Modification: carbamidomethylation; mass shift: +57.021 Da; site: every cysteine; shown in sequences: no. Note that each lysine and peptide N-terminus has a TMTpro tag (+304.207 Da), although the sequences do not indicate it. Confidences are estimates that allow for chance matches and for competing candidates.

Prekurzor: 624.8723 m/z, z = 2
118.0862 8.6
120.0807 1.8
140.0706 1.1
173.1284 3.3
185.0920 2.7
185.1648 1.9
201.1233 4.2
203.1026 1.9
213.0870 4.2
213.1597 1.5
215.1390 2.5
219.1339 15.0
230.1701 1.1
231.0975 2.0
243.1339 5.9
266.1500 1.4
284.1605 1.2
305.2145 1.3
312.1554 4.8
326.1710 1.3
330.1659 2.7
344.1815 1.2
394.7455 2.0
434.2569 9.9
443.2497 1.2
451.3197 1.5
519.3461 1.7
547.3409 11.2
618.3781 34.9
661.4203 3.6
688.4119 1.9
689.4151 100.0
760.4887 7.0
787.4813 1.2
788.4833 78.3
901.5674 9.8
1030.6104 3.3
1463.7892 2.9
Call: EIAAVIETV
Estimated probability: 99%
Runners-up: none in contention
Precursor error: +0.2 ppm
Bond coverage: 8 of 8
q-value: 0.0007
Precursor neutral mass: 1247.730 Da
Order not fixed by the main ion series: none
Marked peaks: y1 = 118.09 | int(VI-CO) = 185.16 | y2-H2O = 201.12 | int(ET-CO) = 203.10 | int(ET-H2O) = 213.09 | int(VI) = 213.16 | int(IE-CO) = 215.14 | y2 = 219.13 | int(ET) = 231.10 | int(IE) = 243.13 | tag ion = 305.21 | int(IET-H2O) = 326.17 | y3-H2O = 330.17 | int(IET) = 344.18 | b1 = 434.26 | y4-H2O = 443.25 | a2 = 519.35 | b2 = 547.34 | b3 = 618.38 | a4 = 661.42 | b4 = 689.42 | a5 = 760.49 | b5 = 788.48 | b6 = 901.57 | b7 = 1030.61

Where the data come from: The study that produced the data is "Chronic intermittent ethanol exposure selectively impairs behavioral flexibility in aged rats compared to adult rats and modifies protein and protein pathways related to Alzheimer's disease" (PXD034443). Species of origin: Rattus norvegicus. Experimental condition: material: hippocampus; time: young adult (8 weeks old at start); tmt mix: ethanol gavage and water gavage rats; fraction: 18. Cleavage enzyme: trypsin. Acquisition instrument: Q Exactive HF.